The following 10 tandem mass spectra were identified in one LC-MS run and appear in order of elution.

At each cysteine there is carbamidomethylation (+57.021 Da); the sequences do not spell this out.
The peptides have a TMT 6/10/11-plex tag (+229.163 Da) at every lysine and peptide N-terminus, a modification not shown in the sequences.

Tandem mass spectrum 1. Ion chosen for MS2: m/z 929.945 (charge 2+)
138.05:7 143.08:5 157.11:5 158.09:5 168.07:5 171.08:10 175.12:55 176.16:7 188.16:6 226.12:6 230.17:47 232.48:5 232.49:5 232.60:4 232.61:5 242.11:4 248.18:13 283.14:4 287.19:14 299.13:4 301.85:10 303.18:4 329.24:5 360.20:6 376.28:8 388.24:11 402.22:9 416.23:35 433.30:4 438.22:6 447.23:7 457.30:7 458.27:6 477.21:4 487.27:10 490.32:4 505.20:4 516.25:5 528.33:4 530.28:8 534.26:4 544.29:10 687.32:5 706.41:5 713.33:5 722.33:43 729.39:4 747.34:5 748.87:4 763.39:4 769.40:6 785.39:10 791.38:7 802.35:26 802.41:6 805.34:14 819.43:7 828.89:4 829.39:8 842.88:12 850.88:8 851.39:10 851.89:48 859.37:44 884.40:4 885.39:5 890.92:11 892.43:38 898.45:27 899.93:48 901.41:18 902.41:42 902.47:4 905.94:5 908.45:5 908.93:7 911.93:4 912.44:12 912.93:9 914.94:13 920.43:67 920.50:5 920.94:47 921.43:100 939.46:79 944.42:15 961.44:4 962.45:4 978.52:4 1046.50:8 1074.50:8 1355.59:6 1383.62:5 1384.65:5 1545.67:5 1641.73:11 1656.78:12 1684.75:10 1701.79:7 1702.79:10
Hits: {"GEAGPAGEPGPPGSSGQR with a sodium ion in place of a proton (+21.982 Da) (unlocalised)": "probable, 90%"}
Observed mass: 1857.875 Da
What each peak is:
y1-H2O	157.11
y1-NH3	158.09
y1	175.12
AGP internal	226.12
cleaved tag	230.17
PGS internal	242.11
GPAG internal	283.14
b1	287.19
y2	303.18
y3	360.20
a2	388.24
b2	416.23
y4	447.23
b3	487.27
y5-H2O	516.25
y5	534.26
b4	544.29
y16-H2O++	713.33
y16++	722.33
b7	769.40
y8	785.39
a8	892.43
b8-H2O	902.41
b8	920.43
precursor-H2O++	920.94
precursor-NH3++	921.43
y10	939.46
a10	1046.50
b10	1074.50
y15-NH3	1355.59

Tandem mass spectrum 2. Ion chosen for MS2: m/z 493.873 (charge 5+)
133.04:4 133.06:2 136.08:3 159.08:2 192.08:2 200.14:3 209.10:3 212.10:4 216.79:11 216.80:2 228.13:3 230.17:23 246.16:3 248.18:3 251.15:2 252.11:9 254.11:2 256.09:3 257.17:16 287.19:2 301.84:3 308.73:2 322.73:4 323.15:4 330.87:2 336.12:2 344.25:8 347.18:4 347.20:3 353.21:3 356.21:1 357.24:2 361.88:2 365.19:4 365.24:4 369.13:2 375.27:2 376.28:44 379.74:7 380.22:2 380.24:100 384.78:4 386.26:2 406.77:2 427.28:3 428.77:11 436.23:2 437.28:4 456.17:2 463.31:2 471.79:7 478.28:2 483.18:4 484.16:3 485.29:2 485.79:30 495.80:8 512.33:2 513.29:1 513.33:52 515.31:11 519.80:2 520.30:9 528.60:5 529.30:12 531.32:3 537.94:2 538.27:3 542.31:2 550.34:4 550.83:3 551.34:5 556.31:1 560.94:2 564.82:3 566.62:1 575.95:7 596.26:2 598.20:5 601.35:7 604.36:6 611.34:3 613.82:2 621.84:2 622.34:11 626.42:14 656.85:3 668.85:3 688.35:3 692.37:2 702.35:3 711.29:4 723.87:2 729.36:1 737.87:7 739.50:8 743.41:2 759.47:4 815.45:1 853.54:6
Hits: {"GKDPNSADCAHNLIHK as its M+1 isotope": "confident, 99%"}
Monoisotopic mass: 2463.3261 Da; Bond coverage: 15 of 15; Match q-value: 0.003; Observed mass: 2464.329 Da (M+1 peak); Residues whose order the peaks leave open: none
What each peak is:
C(cam) immonium	133.04
SA internal	159.08
NL-CO internal	200.14
AH internal	209.10
PN internal	212.10
NL internal	228.13
cleaved tag	230.17
IH internal	251.15
HN internal	252.11
y2++	257.17
b1	287.19
b2++	322.73
AHN internal	323.15
y6+++	330.87
HNL internal	365.19
CAH internal	369.13
y1	376.28
b3++	380.24
y5++	427.28
b4++	428.77
AHNL internal	436.23
HNLI internal	478.28
CAHN internal	483.18
DCAH internal	484.16
b5++	485.79
y6++	495.80
y2	513.33
b6-H2O++	520.30
b6++	529.30
y7++	531.32
b11+++	537.94
b11+++ isotope	538.27
b7-NH3++	556.31
b7++	564.82
b12+++	575.95
y8++	611.34
b8-NH3++	613.82
b8++	622.34
y3	626.42
y9++	668.85
b9++	702.35
b10-NH3++	729.36
b10++	737.87
y4	739.50
b3	759.47
y5	853.54

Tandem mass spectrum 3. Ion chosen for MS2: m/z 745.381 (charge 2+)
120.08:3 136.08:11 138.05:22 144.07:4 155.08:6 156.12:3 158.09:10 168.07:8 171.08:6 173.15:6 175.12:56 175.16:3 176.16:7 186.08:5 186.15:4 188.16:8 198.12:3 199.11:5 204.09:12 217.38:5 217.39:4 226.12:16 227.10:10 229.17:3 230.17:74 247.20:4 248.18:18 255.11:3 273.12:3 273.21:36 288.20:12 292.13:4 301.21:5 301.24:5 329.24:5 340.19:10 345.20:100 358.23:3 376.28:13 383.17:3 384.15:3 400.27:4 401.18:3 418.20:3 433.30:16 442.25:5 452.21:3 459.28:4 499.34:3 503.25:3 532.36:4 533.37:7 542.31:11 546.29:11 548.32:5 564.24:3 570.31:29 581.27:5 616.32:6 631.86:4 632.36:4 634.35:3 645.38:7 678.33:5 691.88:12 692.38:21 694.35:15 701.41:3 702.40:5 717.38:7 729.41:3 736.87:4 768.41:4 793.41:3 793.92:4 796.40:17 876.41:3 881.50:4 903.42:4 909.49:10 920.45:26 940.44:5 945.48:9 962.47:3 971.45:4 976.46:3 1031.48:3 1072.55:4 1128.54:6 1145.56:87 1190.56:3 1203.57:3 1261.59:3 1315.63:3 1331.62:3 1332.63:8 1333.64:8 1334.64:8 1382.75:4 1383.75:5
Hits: {"DPQPELYQN(+0.98)R": "confident, 99%"}
Monoisotopic mass: 1488.7412 Da; Bond coverage: 7 of 9; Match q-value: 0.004; Observed mass: 1488.747 Da; Residues whose order the peaks leave open: P4-E5, Q8-N9
What each peak is:
Y immonium	136.08
y1-NH3	158.09
y1	175.12
PQ-CO internal	198.12
PE-CO internal	199.11
PQ internal	226.12
PE internal	227.10
cleaved tag	230.17
y2-NH3	273.12
YQ internal	292.13
PEL internal	340.19
b1	345.20
y3-NH3	401.18
y3	418.20
b2	442.25
y7-NH3++	452.21
PELY internal	503.25
a3	542.31
y4-NH3	564.24
b3	570.31
y4	581.27
y5	694.35
a5	768.41
b5	796.40
a6	881.50
y7-NH3	903.42
b6	909.49
y7	920.45
y8-NH3	1031.48
b7	1072.55
y9-NH3	1128.54
y9	1145.56
b9	1315.63

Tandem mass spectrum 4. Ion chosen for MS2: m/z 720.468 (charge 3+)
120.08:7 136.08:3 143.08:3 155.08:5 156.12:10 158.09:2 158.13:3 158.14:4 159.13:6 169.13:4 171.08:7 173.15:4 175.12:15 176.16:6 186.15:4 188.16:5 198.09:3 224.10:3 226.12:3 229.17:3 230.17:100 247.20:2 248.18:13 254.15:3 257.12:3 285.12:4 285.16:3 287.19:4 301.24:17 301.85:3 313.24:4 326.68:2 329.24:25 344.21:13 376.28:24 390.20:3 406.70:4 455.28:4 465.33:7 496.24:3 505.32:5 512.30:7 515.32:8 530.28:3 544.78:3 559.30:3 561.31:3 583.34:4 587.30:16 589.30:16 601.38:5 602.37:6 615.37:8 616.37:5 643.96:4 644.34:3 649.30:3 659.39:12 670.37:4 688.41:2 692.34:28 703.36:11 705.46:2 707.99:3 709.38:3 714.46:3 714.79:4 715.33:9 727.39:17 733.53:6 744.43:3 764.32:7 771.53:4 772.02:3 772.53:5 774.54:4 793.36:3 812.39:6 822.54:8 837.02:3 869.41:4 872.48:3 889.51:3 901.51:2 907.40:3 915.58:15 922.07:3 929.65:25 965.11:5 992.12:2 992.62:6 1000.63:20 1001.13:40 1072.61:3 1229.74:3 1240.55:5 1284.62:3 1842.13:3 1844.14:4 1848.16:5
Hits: {"VWTQQKPVKK as its M+1 isotope": "confident, 99%"}
Monoisotopic mass: 2157.3809 Da; Bond coverage: 8 of 9; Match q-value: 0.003; Observed mass: 2158.382 Da (M+1 peak); Residues whose order the peaks leave open: P7-V8
What each peak is:
cleaved tag	230.17
a1	301.24
b1	329.24
y1	376.28
y4++	465.33
b2	515.32
b6++	615.37
b3	616.37
y5++	643.96
y6++	707.99
precursor-NH3+++	714.46
precursor-NH3+++ isotope	714.79
b4-NH3	727.39
y2	733.53
b4	744.43
y7++	772.02
y8++	822.54
b5	872.48
y9++	915.58
y4	929.65
b6	1229.74

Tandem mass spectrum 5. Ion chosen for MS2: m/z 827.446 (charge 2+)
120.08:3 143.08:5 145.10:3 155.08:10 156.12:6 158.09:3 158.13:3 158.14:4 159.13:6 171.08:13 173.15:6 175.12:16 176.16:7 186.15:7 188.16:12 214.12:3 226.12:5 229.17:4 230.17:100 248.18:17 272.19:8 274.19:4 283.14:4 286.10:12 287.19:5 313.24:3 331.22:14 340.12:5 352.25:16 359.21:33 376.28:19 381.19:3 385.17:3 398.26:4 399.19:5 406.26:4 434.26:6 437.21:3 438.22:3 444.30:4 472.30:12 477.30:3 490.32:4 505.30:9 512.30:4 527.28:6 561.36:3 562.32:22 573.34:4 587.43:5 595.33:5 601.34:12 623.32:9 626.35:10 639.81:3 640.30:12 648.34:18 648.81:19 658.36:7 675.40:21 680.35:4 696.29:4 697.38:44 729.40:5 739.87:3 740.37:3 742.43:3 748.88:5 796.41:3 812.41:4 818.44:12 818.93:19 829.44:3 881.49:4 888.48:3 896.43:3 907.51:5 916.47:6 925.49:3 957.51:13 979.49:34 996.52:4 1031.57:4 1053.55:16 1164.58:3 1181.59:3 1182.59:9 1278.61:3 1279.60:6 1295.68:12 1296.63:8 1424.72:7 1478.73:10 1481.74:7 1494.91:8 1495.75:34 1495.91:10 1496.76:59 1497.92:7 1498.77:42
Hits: {"ELEGALDNANK with a sodium ion in place of a proton (+21.982 Da) (unlocalised)": "probable, 90%"}
Observed mass: 1652.877 Da
What each peak is:
cleaved tag	230.17
a1	331.22
b1	359.21
y1	376.28
a2	444.30
b2	472.30
y2	490.32
y8++	527.28
y3	561.36
a3	573.34
b3	601.34
y10++	648.34
b4	658.36
y4	675.40
b5	729.40
y5	812.41
precursor-H2O++	818.44
precursor-NH3++	818.93
y6	925.49
b7	979.49
y7	996.52
y8	1053.55
b9	1164.58
y9	1182.59
b10	1278.61
y10	1295.68

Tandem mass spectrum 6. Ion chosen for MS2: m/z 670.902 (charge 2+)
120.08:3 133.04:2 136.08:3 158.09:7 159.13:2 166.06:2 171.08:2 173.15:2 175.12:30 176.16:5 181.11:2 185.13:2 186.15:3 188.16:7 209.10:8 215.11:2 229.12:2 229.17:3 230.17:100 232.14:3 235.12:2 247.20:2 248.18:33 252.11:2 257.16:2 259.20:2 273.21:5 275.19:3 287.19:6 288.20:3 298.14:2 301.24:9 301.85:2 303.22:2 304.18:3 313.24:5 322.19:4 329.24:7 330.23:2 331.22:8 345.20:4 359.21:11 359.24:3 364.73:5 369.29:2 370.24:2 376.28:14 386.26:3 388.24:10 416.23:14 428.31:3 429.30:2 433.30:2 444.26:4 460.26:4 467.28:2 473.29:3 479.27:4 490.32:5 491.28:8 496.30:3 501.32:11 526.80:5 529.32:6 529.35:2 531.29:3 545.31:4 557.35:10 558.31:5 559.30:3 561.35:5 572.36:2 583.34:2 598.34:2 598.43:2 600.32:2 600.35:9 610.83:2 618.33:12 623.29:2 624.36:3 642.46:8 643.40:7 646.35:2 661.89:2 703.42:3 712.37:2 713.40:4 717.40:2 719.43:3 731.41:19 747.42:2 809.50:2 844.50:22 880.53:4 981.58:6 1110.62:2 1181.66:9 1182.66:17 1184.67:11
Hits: {"ETASLIHALR as its M+1 isotope": "confident, 99%"}
Monoisotopic mass: 1338.7822 Da; Bond coverage: 9 of 9; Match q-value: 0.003; Observed mass: 1339.789 Da (M+1 peak); Residues whose order the peaks leave open: none
What each peak is:
y1-NH3	158.09
y1	175.12
cleaved tag	230.17
y2	288.20
IHA internal	322.19
a1	331.22
b1	359.21
y3	359.24
b2	460.26
y4-NH3	479.27
b7++	491.28
y4	496.30
b8++	526.80
b3	531.29
b9++	583.34
b4-H2O	600.32
b4	618.33
precursor-NH3++	661.89
a5	703.42
b5-H2O	713.40
b5	731.41
y7	809.50
b6	844.50
y8	880.53
y9	981.58

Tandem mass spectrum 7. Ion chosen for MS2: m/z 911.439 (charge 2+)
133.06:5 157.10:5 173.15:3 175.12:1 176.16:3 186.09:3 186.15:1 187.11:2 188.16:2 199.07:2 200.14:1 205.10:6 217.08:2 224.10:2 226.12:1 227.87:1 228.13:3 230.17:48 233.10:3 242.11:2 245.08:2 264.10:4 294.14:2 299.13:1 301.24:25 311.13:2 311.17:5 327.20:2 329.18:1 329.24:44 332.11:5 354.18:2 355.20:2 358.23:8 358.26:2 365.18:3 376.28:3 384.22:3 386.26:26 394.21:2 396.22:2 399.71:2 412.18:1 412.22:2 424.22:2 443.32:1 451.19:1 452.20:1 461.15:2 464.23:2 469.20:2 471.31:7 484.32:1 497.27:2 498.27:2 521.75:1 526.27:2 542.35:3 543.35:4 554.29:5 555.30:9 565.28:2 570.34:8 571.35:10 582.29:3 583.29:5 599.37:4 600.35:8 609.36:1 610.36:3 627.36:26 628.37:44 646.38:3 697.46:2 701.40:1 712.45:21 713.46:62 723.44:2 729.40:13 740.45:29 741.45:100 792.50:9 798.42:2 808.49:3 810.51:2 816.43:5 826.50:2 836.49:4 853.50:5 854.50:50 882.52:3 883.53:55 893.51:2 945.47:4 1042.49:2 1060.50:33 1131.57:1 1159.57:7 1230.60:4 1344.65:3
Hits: {"QIEESEDVANLTMN": "probable, 90%"}
Monoisotopic mass: 1820.8665 Da; Bond coverage: 12 of 13; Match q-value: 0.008; Observed mass: 1820.863 Da; Cleavage: one end was not made by the enzyme; Residues whose order the peaks leave open: L11-T12
What each peak is:
y1	133.06
cleaved tag	230.17
y2	264.10
b1	358.23
a2	443.32
b2	471.31
b3	600.35
a4	701.40
b4	729.40
b5-H2O	798.42
b5	816.43
b6	945.47
b7-H2O	1042.49
b7	1060.50
a8	1131.57
b8	1159.57
b9	1230.60
b10	1344.65

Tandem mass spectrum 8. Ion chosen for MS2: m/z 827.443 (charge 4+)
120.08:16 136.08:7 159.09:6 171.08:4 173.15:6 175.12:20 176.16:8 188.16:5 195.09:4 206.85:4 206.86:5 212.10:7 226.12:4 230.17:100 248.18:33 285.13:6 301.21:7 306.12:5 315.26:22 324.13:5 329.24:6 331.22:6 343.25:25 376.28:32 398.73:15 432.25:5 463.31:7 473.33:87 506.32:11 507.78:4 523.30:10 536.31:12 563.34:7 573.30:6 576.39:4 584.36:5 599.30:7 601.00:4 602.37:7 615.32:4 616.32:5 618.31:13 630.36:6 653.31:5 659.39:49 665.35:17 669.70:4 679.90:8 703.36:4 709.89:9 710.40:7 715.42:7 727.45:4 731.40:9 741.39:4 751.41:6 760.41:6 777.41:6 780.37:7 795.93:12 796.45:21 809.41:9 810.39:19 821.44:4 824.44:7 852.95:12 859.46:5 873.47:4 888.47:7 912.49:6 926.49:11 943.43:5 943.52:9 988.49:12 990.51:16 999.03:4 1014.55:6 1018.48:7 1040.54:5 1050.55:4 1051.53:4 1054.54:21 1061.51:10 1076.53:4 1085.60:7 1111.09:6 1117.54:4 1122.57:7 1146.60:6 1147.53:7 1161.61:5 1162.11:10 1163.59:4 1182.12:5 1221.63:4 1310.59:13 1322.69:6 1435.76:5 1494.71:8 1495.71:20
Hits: {"AMGELQSDKTAGGFQQIAAFHGEPK as its M+1 isotope": "confident, 99%"}
Monoisotopic mass: 3304.7483 Da; Bond coverage: 22 of 24; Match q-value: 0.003; Observed mass: 3305.743 Da (M+1 peak); Residues whose order the peaks leave open: G3-E4, S7-D8
What each peak is:
F immonium	120.08
HG internal	195.09
cleaved tag	230.17
FH internal	285.13
b1	301.21
HGE-H2O internal	306.12
HGE internal	324.13
y1	376.28
y5++	398.73
b2	432.25
y2	473.33
y7++	507.78
y3-H2O	584.36
y3	602.37
b4	618.31
y4	659.39
b9++	709.89
b5	731.40
b10-H2O++	751.41
b10++	760.41
b11++	795.93
y5	796.45
y13-NH3++	821.44
b12++	824.44
b13++	852.95
b6	859.46
b14++	926.49
y6	943.52
b15++	990.51
y7	1014.55
b16++	1054.54
b8	1061.51
y8	1085.60
b17++	1111.09
b18++	1146.60
b19++	1182.12

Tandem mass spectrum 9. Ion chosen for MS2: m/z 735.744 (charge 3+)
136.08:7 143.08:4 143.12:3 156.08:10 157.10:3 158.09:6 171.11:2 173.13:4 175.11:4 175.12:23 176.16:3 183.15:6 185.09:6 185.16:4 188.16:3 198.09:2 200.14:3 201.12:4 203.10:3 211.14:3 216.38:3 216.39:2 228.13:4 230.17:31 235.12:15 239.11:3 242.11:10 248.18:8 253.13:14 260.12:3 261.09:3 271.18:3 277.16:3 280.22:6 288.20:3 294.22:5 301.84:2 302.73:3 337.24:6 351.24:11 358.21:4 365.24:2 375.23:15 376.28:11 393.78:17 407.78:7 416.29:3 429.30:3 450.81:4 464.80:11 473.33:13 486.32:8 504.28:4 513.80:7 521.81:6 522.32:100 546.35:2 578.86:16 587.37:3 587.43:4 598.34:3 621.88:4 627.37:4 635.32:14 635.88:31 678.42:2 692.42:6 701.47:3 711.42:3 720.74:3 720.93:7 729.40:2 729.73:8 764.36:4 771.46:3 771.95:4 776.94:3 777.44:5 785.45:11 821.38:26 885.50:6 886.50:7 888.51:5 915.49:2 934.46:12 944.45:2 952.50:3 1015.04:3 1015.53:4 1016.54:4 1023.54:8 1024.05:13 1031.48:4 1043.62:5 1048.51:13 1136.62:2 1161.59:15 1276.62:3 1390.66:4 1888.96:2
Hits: {"KNLNDLNLGEMESLR as its M+1 isotope": "confident, 99%"}
Monoisotopic mass: 2203.2036 Da; Bond coverage: 14 of 14; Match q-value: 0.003; Observed mass: 2204.210 Da (M+1 peak); Residues whose order the peaks leave open: none
What each peak is:
LG-CO internal	143.12
y1-NH3	158.09
LG internal	171.11
SL-CO internal	173.13
y1	175.12
NL-CO internal	200.14
SL internal	201.12
NL internal	228.13
cleaved tag	230.17
EM internal	261.09
y2-NH3	271.18
y2	288.20
b1++	294.22
b2++	351.24
y3-NH3	358.21
y3	375.23
b3++	407.78
b4++	464.80
y4	504.28
b5-NH3++	513.80
b5++	522.32
b6++	578.86
b1	587.43
b7-NH3++	627.37
y5	635.32
b7++	635.88
b8++	692.42
b2	701.47
b9++	720.93
precursor-H2O+++	729.40
precursor-NH3+++	729.73
y6	764.36
b10-NH3++	776.94
b10-NH3++ isotope	777.44
b10++	785.45
y7	821.38
b12++	915.49
y8	934.46
y9-NH3	1031.48
b5	1043.62
y9	1048.51
y10	1161.59
y11	1276.62
y12	1390.66

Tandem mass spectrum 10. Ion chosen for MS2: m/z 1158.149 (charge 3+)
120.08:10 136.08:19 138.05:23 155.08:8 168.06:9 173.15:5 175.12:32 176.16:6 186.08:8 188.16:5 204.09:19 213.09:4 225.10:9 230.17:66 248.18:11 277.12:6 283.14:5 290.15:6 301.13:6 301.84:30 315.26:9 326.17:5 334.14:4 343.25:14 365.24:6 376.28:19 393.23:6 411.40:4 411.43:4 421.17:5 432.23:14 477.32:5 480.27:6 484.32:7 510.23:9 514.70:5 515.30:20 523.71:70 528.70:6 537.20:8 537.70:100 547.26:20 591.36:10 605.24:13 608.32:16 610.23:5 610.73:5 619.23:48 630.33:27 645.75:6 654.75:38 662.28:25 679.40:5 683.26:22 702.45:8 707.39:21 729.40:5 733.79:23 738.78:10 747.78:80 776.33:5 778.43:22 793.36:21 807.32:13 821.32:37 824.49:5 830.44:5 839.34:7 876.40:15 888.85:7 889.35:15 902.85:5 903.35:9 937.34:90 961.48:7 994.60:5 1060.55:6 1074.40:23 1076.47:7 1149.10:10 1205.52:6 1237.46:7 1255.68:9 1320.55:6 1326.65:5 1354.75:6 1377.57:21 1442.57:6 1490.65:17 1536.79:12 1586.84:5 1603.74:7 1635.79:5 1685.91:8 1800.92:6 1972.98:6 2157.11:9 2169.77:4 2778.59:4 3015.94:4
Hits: {"SDDDCDHYAGEFYILGDEAEM(+15.99)PWGYDR as its M+1 isotope": "confident, 99%"}
Monoisotopic mass: 3470.4183 Da; Bond coverage: 15 of 26; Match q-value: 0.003; Observed mass: 3471.425 Da (M+1 peak); Residues whose order the peaks leave open: S1-D2, C5-D6, I14-M21, P22-W23, G24-Y25
What each peak is:
F immonium	120.08
Y immonium	136.08
y1	175.12
cleaved tag	230.17
EF internal	277.12
y2	290.15
HY internal	301.13
GEF internal	334.14
YAGE internal	421.17
b2	432.23
y4	510.23
b7-H2O++	528.70
b7++	537.70
b3	547.26
b8-H2O++	610.23
b8-H2O++ isotope	610.73
b8++	619.23
b9-H2O++	645.75
b9++	654.75
b4	662.28
b10++	683.26
b11-H2O++	738.78
b11++	747.78
y6-NH3	776.33
y6	793.36
b12++	821.32
y7-CH4SO	876.40
b13++	902.85
b13++ isotope	903.35
b6	937.34
b7	1074.40
y9-CH4SO	1076.47
y10-CH4SO	1205.52
b8	1237.46
y11-CH4SO	1320.55
y12-CH4SO	1377.57
y13-CH4SO	1490.65
y14-CH4SO	1603.74

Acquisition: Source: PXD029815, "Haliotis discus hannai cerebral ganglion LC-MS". Sample from Haliotis discus hannai. Ganglia lysed in urea/SDS buffer, trypsin digested, desalted, TMT 10-plex labelled, high-pH C18 fractionated into 10 fractions; EASY-nLC 1200 with Q Exactive HF-X, positive DDA, top-40 HCD. Sample conditions: run type: fraction series; material: cerebral ganglion; time of day: 00:00 (group D) and 12:00 (group L) mixed in TMT set. Cleaved with trypsin. The experiment used HCD for fragmentation.